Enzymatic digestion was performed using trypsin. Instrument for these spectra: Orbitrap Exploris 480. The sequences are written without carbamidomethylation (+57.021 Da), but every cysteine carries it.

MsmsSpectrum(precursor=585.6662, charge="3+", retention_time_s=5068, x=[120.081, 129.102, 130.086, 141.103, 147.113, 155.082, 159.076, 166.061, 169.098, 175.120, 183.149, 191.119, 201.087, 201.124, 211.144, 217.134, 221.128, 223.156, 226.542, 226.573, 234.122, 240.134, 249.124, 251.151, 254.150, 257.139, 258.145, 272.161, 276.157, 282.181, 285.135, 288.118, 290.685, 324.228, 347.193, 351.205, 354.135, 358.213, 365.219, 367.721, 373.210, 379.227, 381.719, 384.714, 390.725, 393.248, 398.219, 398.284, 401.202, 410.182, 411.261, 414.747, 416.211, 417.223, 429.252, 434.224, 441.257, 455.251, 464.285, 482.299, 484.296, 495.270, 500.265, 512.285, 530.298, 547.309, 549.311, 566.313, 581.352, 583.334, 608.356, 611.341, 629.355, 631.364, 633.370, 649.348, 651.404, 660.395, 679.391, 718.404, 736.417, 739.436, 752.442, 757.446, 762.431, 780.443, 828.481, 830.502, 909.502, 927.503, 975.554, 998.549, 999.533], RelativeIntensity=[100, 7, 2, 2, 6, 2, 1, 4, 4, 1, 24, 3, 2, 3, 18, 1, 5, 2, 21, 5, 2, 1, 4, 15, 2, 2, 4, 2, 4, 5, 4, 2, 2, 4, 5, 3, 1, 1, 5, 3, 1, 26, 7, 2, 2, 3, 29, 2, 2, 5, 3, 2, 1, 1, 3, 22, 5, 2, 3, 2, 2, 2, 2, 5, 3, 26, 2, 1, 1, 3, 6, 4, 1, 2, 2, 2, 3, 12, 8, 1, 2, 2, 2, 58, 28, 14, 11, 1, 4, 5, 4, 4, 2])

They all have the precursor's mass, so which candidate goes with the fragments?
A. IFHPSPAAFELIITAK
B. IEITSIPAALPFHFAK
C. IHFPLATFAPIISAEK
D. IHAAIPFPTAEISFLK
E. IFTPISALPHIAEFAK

Candidate C, IHFPLATFAPIISAEK. Count the b and y ions that match: 4 for A, 3 for B, 20 for C, 3 for D and 3 for E.

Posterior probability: 99%
Assignments: F immonium = 120.081, y7 = 757.446, b3 = 398.219, b7-H2O = 762.431, y5 = 547.309, y7++ = 379.227, internal PL-CO = 183.149, y4 = 434.224, internal PL = 211.144, b2 = 251.151, b7 = 780.443, y6 = 660.395, y8 = 828.481, b6 = 679.391, y1-H2O = 129.102, b7-H2O++ = 381.719, b5 = 608.356, y1 = 147.113, b8 = 927.503, y3 = 347.193, internal TF-CO = 221.128, internal PLA = 282.181, y2 = 276.157, y9 = 975.554, internal HF = 285.135, internal PII = 324.228, y2-H2O = 258.145, internal TF = 249.124, b8-H2O = 909.502, b9 = 998.549, internal AP = 169.098, internal PIISAE = 611.341, y10-NH3++ = 530.298, internal PIIS = 411.261, internal FPLA = 429.252, internal IS = 201.124, a7 = 752.442, internal PIISA = 482.299, y1-NH3 = 130.086, internal ISAE = 401.202, internal ISA-H2O = 254.150, internal ISA = 272.161, internal AP-CO = 141.103, internal SAE = 288.118, internal HF-CO = 257.139, b4 = 495.270, b7++ = 390.725, a2 = 223.156, internal AE = 201.087, b8-H2O++ = 455.251, y8++ = 414.747, y7-H2O = 739.436, internal FPL = 358.213, y4-H2O = 416.211, internal SA = 159.076